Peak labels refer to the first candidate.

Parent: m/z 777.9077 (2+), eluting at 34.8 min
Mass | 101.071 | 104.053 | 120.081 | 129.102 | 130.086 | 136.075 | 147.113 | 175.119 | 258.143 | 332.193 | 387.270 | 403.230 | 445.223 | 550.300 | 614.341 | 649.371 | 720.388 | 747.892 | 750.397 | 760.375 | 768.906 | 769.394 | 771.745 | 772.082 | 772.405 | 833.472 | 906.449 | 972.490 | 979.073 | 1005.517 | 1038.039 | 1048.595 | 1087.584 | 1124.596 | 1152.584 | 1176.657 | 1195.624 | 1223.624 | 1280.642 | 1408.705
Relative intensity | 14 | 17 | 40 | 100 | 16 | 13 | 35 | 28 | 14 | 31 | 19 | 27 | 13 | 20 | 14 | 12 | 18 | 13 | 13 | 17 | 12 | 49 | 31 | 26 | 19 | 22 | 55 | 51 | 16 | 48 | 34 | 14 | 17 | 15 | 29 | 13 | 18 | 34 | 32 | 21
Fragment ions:
y1 147.11
y3 332.19
y4 403.23
y5 550.30
y6 649.37
b5 614.34
b7 906.45
b8 1005.52
b9 1152.58
b10 1223.62
b11 1280.64
b12 1408.71
y1-H2O 129.10
y1-NH3 130.09
y2-NH3 258.14
b6-NH3 760.38
a9 1124.60
a10 1195.62
p-H2O++ 768.91
p-NH3++ 769.39
imm Q 101.07
imm F 120.08
imm Y 136.08
Plausible peptides:
1. RSIAWYEVFAGQK	secure, 99%
Chemical formula: C73H107N19O19
Calculated monoisotopic mass: 1553.7991 Da
Precursor error: +1.1 ppm
Matched intensity: 65%
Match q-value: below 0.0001
From protein: Isocitrate dehydrogenase [NADP] (Amuc_1880, B2UN83)
Protein positions: 62-74
Likely interfering peptide: MNKAQLIELIQSKLGADTTKK, 3+, precursor 777.44. Ions: b4 445.22, y7 720.39, y8 833.47, y10 1048.60, y11 1176.66

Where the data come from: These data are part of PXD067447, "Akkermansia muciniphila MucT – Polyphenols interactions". Organism of origin: Akkermansia muciniphila ATCC BAA-835. Sample details: strain: MucT (ATCC BAA-835); material: cells; medium: basal medium; treatment: vehicle control; time: 21 h. The peptides come from proteins digested with trypsin. Tandem mass spectra were obtained on Orbitrap Exploris 480 by means of HCD fragmentation.